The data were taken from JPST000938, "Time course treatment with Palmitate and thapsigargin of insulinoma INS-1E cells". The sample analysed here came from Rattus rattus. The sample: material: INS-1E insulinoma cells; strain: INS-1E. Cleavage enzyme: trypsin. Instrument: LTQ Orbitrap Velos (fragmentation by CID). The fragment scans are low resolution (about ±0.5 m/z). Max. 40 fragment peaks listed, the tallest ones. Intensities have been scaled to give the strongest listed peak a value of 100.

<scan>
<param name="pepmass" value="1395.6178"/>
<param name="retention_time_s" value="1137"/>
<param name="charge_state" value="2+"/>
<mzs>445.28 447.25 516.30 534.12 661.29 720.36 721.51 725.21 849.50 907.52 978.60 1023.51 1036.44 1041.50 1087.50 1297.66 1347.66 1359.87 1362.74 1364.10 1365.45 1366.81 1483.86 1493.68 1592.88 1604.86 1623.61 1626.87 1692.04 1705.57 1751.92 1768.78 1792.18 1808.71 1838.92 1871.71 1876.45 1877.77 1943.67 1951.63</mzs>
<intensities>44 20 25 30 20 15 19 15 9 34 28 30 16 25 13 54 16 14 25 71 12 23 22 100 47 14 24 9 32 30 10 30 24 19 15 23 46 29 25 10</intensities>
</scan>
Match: [+304.2054]-GTM[+15.9949]DDISQEEGGSQGEESVSGSQR
Estimated confidence: 90%
Mods: an iTRAQ 8-plex tag on the N-terminus and oxidation on M3
Molecular formula: C101[13C]7H176N33[15N]O50S
Theoretical neutral mass: 2789.2200 Da
Backbone bonds with an ion: 8 of 23
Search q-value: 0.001
Measured neutral mass: 2789.221 Da
Order not shown by the fragments: G1-D4, D5-E9, E10-G11, G12-G15, S18-V19, G21-R24
Peak labels: [(445.28, "b(2)-18"), (447.25, "y(4)"), (516.30, "y(5)-18"), (534.12, "y(5)"), (720.36, "y(7)"), (725.21, "b(4)"), (849.50, "y(8)"), (978.60, "y(9)"), (1023.51, "b(7)-17"), (1297.66, "b(9)"), (1347.66, "y(14)-17"), (1483.86, "b(11)"), (1493.68, "y(15)"), (1604.86, "y(16)-18")]